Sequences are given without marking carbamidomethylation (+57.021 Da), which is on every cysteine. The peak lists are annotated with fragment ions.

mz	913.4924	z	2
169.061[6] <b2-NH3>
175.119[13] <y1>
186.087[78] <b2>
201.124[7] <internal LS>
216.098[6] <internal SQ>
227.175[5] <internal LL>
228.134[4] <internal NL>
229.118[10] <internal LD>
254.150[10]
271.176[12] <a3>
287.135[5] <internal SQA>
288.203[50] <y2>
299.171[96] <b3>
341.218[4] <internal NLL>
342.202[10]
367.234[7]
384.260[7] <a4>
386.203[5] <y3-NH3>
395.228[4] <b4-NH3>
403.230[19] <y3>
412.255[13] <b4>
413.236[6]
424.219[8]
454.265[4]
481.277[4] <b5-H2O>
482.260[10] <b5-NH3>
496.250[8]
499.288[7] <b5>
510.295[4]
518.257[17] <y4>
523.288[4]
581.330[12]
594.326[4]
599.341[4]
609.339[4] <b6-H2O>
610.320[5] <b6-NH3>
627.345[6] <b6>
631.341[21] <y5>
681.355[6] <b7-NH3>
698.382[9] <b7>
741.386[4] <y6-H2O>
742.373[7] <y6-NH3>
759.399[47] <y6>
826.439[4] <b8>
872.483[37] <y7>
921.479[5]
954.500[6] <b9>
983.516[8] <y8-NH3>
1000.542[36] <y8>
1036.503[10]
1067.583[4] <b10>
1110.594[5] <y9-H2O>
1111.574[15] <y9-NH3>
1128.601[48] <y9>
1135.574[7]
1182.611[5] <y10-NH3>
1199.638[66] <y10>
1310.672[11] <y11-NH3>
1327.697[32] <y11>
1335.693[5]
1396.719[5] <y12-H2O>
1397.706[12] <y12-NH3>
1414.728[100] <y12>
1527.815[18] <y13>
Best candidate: ANLLSQAQQIQLDDLR
Est. probability: 99%
Elemental formula: C77H132N24O27; Monoisotopic mass: 1824.9694 Da; Precursor error: +0.5 ppm; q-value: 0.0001; Protein match: Methylthioribose-1-phosphate isomerase (mtnA, P74497); Observed mass: 1824.970 Da; Residues the ladder does not order: A1-N2

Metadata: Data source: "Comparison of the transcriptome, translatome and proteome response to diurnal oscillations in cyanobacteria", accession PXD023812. Species sampled: Synechocystis sp. PCC 6803 substr. GT-I. The sample: strain: PCC 6803 substrain GT-I; material: cells; medium: BG-11; setting: turbidostat photobioreactor, artificial day-night light regime, 7% CO2. Proteolysis: trypsin. MS instrument: Q Exactive HF | fragmentation: HCD.